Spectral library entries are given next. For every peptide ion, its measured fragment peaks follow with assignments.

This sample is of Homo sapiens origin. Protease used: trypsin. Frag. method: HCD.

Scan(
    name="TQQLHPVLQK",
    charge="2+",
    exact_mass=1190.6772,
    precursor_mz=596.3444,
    mass_to_charge=np.array([101.071,110.071,119.081,129.102,130.086,137.103,137.116,147.112,155.126,171.076,188.102,195.076,197.128,198.087,199.071,199.180,216.097,224.148,227.174,230.112,234.107,240.133,242.159,244.201,257.159,258.144,275.170,327.237,329.180,334.195,335.179,337.222,352.205,353.189,355.232,357.175,358.170,370.216,379.207,388.254,397.242,424.253,438.269,442.264,448.263,471.254,483.300,487.321,553.380,560.237,561.346,575.328,578.373,579.357,580.317,584.374,608.313,703.423,721.433,804.434,834.517,917.516,945.550,962.575]),
    ab=np.array([75,14,16,13,7,5,14,11,12,3,3,7,4,13,4,42,24,10,45,22,3,5,55,4,6,8,4,5,7,11,9,4,83,100,54,7,12,91,4,8,4,7,4,19,4,4,47,4,7,4,6,4,25,9,6,29,11,7,9,4,5,5,6,6]),
    annotation=["Q immonium","H immonium","","y1-H2O","y1-NH3","","","y1","","","","","","","","","","","","b2","","","","","y2-H2O","y2-NH3","y2","","","","","","","b6++","","","b3","","QLH internal","y3","","","PVLQ internal","","","b4","","y4","","","","","","","a5","y5","b5","","y6","b7","y7","b8","y8-NH3","y8"]
)
P(correct): 99%

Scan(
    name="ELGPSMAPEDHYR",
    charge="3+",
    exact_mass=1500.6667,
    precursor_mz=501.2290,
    mass_to_charge=np.array([102.055,103.074,105.565,110.072,127.087,133.782,135.704,143.130,155.082,163.525,175.119,182.665,185.092,197.129,199.107,209.943,209.949,212.889,215.139,218.963,219.080,224.103,225.123,242.113,243.134,243.555,266.902,282.700,297.155,301.801,316.235,327.700,328.152,361.575,363.160,370.786,394.974,395.845,401.512,408.685,414.516,425.337,426.180,444.204,448.218,472.289,475.240,509.239,538.224,553.240,558.233,576.677,590.267,601.767,613.266,630.276,672.404,816.363,887.399,1018.446,1215.389,1239.673,1479.862,1553.395]),
    ab=np.array([2,2,2,13,5,2,2,2,12,3,2,2,3,14,3,8,100,2,28,2,4,3,13,8,3,2,2,2,2,2,3,3,2,2,3,2,2,3,16,36,5,3,3,13,4,4,3,3,2,11,2,2,3,3,2,11,4,45,12,3,3,3,2,2]),
    annotation=["a1","","","H immonium","GP-CO internal","","","","GP internal","","y1","","PS internal","","","","","","a2","","SM internal","GPS-H2O internal","b2-H2O","GPS internal","b2","","","","","","","","","","","","","","y10+++","y6++","","","","y7++","","","y3","","","y9++","","","y4","y10++","PSMAPE internal","y11++","","y6","y7","y8","","","",""]
)
P(correct): 99%